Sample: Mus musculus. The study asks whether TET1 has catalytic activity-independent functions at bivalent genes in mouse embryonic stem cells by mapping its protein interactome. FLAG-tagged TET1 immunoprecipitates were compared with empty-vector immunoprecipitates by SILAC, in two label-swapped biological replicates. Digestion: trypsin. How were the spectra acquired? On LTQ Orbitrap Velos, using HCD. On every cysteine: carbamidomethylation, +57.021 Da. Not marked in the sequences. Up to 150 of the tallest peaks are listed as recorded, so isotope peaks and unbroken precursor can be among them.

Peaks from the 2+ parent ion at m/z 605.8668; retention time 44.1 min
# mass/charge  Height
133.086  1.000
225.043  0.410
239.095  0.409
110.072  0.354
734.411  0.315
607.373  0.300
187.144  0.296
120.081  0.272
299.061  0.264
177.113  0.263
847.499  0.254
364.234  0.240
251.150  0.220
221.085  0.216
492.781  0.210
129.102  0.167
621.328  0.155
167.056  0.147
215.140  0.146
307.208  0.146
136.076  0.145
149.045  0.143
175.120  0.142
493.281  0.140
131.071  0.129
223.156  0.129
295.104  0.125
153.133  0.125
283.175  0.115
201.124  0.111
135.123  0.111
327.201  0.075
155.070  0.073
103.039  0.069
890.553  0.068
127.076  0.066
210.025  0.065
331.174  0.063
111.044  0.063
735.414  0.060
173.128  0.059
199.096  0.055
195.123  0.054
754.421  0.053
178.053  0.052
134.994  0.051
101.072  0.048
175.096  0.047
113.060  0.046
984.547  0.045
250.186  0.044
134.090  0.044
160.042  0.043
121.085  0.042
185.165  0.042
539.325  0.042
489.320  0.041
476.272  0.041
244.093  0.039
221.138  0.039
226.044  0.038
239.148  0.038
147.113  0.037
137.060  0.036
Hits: {"ILHLLGQEGPK(+6)": 0.99}
Modified residues: a heavy SILAC label on K11; Molecular formula: C49[13C]6H93N15O15; Monoisotopic mass: 1209.7177 Da; Matched intensity: 25%; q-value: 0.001
Peak annotations: 101.072: Q immonium, 110.072: H immonium, 135.123: y1-H2O, 153.133: y1, 250.186: y2, 307.208: y3, 364.234: b3, 492.781: y9²⁺, 493.281: y9²⁺+i, 621.328: y6, 734.411: y7, 735.414: y7+i, 847.499: y8, 984.547: y9